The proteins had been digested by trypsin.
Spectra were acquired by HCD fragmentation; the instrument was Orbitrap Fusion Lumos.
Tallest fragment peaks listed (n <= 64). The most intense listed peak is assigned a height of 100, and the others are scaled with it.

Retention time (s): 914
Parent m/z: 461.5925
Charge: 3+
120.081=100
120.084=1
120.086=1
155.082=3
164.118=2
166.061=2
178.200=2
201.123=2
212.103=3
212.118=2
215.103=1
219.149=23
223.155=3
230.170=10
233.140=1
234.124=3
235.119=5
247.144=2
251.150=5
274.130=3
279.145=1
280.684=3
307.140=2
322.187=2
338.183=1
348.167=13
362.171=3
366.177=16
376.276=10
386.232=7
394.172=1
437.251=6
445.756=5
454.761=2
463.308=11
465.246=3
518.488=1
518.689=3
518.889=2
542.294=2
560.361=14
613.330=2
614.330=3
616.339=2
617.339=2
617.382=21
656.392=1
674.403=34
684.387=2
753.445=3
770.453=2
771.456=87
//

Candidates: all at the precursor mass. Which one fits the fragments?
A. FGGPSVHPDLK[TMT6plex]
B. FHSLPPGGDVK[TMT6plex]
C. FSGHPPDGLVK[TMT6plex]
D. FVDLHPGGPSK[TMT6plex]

The peptide is FVDLHPGGPSK[TMT6plex] (D).

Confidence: near certain
Matched peaks:
immonium F 120.08
int(PG) 155.08
int(PGG) 212.10
int(VD) 215.10
a(2) 219.15
y(2)-H2O²⁺ 223.16
intact tag 230.17
int(HP) 235.12
b(2) 247.14
int(LH) 251.15
y(3)²⁺ 280.68
b(3) 362.17
int(DLH) 366.18
y(1) 376.28
y(6)²⁺ 386.23
y(7)-H2O²⁺ 445.76
y(7)²⁺ 454.76
y(2) 463.31
int(VDLH) 465.25
y(3) 560.36
y(4) 617.38
y(5)-H2O 656.39
y(5) 674.40
y(6)-H2O 753.45
y(6) 771.46